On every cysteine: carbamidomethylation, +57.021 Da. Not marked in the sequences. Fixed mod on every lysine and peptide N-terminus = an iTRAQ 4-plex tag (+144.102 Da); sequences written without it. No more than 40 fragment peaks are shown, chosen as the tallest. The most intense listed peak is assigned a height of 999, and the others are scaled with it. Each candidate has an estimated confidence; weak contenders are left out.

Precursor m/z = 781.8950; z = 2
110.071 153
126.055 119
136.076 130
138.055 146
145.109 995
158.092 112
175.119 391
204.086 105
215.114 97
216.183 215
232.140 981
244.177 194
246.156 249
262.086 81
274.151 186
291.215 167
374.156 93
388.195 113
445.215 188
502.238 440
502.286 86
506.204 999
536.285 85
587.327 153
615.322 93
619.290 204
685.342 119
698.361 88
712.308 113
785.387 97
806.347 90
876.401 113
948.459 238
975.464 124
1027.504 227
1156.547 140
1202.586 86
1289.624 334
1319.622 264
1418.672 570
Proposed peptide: EGGGGITCVLQDGR
Confidence: high, 90%
Runners-up: none in contention
Modifications: only the fixed ones
Monoisotopic mass: 1561.7640 Da
Precursor mass error: +7.3 ppm
Intensity explained: 52%
Bonds covered: 9 of 13
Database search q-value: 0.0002
Protein: Oxygen-dependent coproporphyrinogen-III oxidase, mitochondrial (Cpox, P36552)
Observed mass: 1561.775 Da
Order not fixed by the main ion series: T7-C8, L10-D12
Labelled peaks: 145.109 -> whole tag, 232.140 -> y2+, 502.238 -> b5+, 175.119 -> y1+, 1289.624 -> y13+, 246.156 -> a1+, 948.459 -> y8+, 445.215 -> b4+, 274.151 -> b1+, 587.327 -> a6+, 975.464 -> b9+, 876.401 -> b8+, 388.195 -> b3+, 158.092 -> y1-NH3+, 215.114 -> y2-NH3+, 615.322 -> b6+, 698.361 -> b7-H2O+

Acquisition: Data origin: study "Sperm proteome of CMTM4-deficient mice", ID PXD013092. The sample material stems from Mus musculus. Recorded for this sample: material: sperm; itraq mix: Cmtm4 knockout and wild type. Peptides were produced with trypsin as the protease. The instrument used was Q Exactive.